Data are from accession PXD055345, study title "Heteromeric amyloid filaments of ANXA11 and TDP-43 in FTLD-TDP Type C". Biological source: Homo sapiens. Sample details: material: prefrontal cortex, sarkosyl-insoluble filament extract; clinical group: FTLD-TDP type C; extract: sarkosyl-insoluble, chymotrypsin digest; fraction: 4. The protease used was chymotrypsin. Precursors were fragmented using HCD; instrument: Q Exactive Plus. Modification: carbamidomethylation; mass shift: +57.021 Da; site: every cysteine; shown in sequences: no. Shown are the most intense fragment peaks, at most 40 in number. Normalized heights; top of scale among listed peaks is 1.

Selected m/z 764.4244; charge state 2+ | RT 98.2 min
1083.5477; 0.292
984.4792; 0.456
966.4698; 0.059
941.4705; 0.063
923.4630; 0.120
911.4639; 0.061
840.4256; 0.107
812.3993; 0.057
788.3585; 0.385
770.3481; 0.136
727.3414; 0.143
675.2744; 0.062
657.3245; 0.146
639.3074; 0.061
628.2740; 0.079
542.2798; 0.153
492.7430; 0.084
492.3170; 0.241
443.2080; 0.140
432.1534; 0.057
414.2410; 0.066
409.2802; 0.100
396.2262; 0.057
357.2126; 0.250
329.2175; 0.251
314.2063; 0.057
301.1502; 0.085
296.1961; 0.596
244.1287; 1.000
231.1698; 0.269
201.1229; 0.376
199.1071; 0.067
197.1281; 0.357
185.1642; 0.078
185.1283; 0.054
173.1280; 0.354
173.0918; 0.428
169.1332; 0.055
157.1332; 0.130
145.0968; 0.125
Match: TAAIGGADMPVVITVL
Probability: 99%
Modified residues: none | Calculated monoisotopic mass: 1526.8378 Da | Matched intensity: 78% | Bonds covered: 8 of 15 | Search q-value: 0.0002 | Order not shown by the fragments: T1-A2, G5-D8, P10-V11, I13-T14, V15-L16
Fragment annotation:
  145.0968 a2
  157.1332 int. AI-CO
  169.1332 int. PV-CO
  173.0918 b2
  173.1280 int. TV-CO
  185.1283 int. AI
  197.1281 int. PV
  201.1229 int. TV
  231.1698 y2
  244.1287 b3
  296.1961 int. PVV
  314.2063 y3-H2O
  329.2175 a4
  357.2126 b4
  396.2262 b5-H2O
  409.2802 int. PVVI
  639.3074 b8-H2O
  657.3245 b8
  770.3481 b9-H2O
  788.3585 b9
  966.4698 b11-H2O
  984.4792 b11
  1083.5477 b12